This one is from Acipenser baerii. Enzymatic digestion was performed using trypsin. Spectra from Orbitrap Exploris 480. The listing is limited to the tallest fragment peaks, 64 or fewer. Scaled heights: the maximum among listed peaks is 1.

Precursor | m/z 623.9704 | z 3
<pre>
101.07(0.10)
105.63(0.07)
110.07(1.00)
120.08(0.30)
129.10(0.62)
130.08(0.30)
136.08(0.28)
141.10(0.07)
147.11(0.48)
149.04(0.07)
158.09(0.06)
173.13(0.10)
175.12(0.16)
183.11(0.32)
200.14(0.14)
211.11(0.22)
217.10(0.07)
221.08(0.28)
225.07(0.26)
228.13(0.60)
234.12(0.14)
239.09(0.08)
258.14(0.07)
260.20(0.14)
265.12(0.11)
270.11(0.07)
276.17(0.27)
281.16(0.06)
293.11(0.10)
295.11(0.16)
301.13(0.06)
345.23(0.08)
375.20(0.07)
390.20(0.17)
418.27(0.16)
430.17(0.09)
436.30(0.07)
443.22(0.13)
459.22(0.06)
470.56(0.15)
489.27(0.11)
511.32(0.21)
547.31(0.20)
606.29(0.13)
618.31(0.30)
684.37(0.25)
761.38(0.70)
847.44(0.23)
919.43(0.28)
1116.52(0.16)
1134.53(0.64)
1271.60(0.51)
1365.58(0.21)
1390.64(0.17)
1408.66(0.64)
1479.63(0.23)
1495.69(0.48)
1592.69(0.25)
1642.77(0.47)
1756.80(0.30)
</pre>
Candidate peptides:
1. LNFSHGTHEYHEGTIK, 99%
Elemental formula: C83H120N24O26
Calculated monoisotopic mass: 1868.8806 Da
Precursor error: +4.7 ppm
Share of listed intensity explained: 55%
Bonds covered: 11 of 15
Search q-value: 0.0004
Peak identities: 110.07 [imm(H)], 120.08 [imm(F)], 129.10 [y1-H2O], 136.08 [imm(Y)], 147.11 [y1], 200.14 [a2], 211.11 [b2-NH3], 228.13 [b2], 260.20 [y2], 265.12 [int. EY-CO], 293.11 [int. EY], 301.13 [int. YH], 375.20 [b3], 418.27 [y4], 430.17 [int. HEY], 547.31 [y5], 684.37 [y6], 847.44 [y7], 1271.60 [y11], 1390.64 [y12-H2O], 1408.66 [y12], 1495.69 [y13], 1592.69 [b14-H2O], 1642.77 [y14], 1756.80 [y15]
Probable co-eluting peptide: IGGTSDVEVNEK/2 at m/z 624.31, with 390.20 [y3], 489.27 [y4], 618.31 [y5], 919.43 [y8], 1134.53 [y11]